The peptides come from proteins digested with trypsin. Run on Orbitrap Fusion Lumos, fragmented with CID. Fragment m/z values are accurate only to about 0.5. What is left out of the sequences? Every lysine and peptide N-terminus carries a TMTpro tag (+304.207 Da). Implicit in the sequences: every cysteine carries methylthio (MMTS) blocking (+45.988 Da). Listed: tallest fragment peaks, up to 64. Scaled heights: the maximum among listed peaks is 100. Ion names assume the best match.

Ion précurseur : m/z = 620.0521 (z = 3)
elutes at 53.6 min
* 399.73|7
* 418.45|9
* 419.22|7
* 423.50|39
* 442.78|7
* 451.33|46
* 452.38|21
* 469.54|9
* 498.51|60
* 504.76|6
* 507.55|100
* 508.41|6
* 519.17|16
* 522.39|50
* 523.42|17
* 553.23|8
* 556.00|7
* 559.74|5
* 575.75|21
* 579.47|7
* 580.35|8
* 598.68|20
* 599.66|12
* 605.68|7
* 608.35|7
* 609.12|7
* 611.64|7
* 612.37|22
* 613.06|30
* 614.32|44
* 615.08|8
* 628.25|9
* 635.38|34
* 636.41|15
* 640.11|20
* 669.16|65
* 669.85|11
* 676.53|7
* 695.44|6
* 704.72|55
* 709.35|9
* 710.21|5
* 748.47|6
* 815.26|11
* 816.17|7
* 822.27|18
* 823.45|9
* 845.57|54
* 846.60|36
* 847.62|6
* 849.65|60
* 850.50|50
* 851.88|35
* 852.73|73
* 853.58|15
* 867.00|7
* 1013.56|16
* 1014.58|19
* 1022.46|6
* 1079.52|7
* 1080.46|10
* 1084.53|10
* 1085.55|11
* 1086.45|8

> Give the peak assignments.
451.33 → y1 +K
522.39 → y2 +A
635.38 → y3 +L
748.47 → y4 +I
845.57 → y5 +P
423.50 → y5 2+
628.25 → b3 +SHV
399.73 → b5 2+ +LG
1013.56 → b7 +SQ
507.55 → b7 2+
556.00 → b8 2+ +P
612.37 → b9 2+ +I
669.16 → b10 2+ +L
704.72 → b11 2+ +A
498.51 → b7-H2O 2+
695.44 → b11-H2O 2+
614.32 → p-H2O 3+
523.42 → y2 isotope
636.41 → y3 isotope
846.60 → y5 isotope

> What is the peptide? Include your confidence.
SHVLGSQPILAK (near certain, 99%)